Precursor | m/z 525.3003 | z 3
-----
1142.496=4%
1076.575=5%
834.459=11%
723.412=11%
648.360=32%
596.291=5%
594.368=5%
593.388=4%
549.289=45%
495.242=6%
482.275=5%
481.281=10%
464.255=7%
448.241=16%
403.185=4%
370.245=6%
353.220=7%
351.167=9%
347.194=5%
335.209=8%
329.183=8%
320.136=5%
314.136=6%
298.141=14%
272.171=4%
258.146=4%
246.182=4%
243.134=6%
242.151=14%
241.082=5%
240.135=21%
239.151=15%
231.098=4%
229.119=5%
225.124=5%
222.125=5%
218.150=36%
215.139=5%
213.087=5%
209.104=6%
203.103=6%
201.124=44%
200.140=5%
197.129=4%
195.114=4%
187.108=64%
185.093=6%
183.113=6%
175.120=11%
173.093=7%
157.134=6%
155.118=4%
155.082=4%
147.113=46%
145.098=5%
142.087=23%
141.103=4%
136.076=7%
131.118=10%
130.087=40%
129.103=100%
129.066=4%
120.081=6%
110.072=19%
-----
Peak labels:
147.113,y(1)
218.150,y(2)
347.194,y(3)
448.241,y(4)
549.289,y(5)
648.360,y(6)
834.459,y(7)
723.412,y(12)++
370.245,b(3)
129.103,y(1)-H2O
130.087,y(1)-NH3
200.140,y(2)-H2O
201.124,y(2)-NH3
329.183,y(3)-H2O
239.151,b(2)-H2O
240.135,b(2)-NH3
353.220,b(3)-NH3
481.281,b(4)-NH3
594.368,b(5)-NH3
185.093,int(TT-H2O)
203.103,int(TT)
213.087,int(TE-H2O)
215.139,int(LE-CO)
225.124,int(LE-H2O)
231.098,int(TE)
242.151,int(LQ)
243.134,int(LE)
403.185,int(TTEA)
Rank 1: QKLQLEK[Carboxymethyl]VTTEAK (confidence 75%)
Observed mass: 1572.879 Da

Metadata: This sample is of Homo sapiens origin. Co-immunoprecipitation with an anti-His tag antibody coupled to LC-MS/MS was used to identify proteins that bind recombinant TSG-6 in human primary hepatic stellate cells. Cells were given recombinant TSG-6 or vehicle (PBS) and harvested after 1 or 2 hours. Recorded for this sample: material: primary hepatic stellate cells; treatment: recombinant His-tagged TSG-6; time: 2 h; extract: anti-His tag co-immunoprecipitation. The proteins were cleaved with trypsin. Instrument = Orbitrap Fusion; fragmentation = HCD.